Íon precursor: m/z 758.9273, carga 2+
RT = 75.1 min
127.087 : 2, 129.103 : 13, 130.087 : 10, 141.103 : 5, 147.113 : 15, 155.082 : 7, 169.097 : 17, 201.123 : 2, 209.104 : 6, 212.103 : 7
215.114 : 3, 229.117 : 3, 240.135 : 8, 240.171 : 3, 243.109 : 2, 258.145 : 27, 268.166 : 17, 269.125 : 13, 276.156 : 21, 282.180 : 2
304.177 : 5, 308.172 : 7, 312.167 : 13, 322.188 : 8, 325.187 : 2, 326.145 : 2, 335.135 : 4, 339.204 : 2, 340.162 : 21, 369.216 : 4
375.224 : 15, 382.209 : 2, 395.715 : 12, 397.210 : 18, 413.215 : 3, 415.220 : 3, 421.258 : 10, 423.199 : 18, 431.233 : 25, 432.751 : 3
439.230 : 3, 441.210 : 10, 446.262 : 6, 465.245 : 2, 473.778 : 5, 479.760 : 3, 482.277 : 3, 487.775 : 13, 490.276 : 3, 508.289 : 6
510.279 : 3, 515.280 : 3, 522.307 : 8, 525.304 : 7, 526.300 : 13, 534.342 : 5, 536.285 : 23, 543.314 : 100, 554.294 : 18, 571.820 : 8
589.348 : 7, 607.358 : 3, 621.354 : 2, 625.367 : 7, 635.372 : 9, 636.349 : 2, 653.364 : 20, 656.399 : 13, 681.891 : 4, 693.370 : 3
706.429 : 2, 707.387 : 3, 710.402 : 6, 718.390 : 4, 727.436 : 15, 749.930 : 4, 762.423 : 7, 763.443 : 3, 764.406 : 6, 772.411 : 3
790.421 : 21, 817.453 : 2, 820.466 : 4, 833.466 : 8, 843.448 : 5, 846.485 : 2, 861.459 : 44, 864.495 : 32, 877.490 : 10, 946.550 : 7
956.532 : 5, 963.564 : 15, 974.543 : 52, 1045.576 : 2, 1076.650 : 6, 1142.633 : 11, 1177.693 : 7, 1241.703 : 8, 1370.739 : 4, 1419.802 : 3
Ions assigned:
y1	147.113
y2	276.156
y3	375.224
y4	446.262
y5	543.314
y6	656.399
y7	727.436
y8	864.495
y8(2+)	432.751
y9	963.564
y10	1076.650
y11	1177.693
y11(2+)	589.348
y14(2+)	681.891
y15	1419.802
y15(2+)	710.402
b2	155.082
b3	212.103
b4	269.125
b5	340.162
b6	441.210
b7	554.294
b8	653.364
b9	790.421
b9(2+)	395.715
b10	861.459
b10(2+)	431.233
b11	974.543
b11(2+)	487.775
b13	1142.633
b13(2+)	571.820
b14	1241.703
b14(2+)	621.354
b15	1370.739
y1-H2O	129.103
y1-NH3	130.087
y2-H2O	258.145
y5-H2O	525.304
y8-H2O	846.485
b6-H2O	423.199
b7-H2O	536.285
b9-H2O	772.411
b10-H2O	843.448
b11-H2O	956.532
a2	127.087
a5	312.167
a6	413.215
a7	526.300
a8	625.367
a9	762.423
a10	833.466
a11	946.550
prec-H2O(2+)	749.930
internal PA-CO	141.103
internal PA	169.097
internal VE-CO	201.123
internal HA	209.104
internal VE	229.117
internal GGGA	243.109
internal PAV	268.166
internal AIP	282.180
internal VHA	308.172
internal HAI	322.188
internal PAVE	397.210
internal LVHA	421.258
Likeliest peptide: PGGGATLVHAIPAVEK - firm
Modifications: none
Error: -0.6 ppm
Bonds covered: 15 of 15
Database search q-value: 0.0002
Peptide ends: one end was not made by the enzyme
Residues the ladder does not order: none

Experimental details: The sample was obtained from Moorella thermoacetica ATCC 39073. Experimental condition: strain: ATCC 39073. The proteins underwent trypsin digestion. MS/MS on Orbitrap Fusion Lumos, fragmentation by HCD.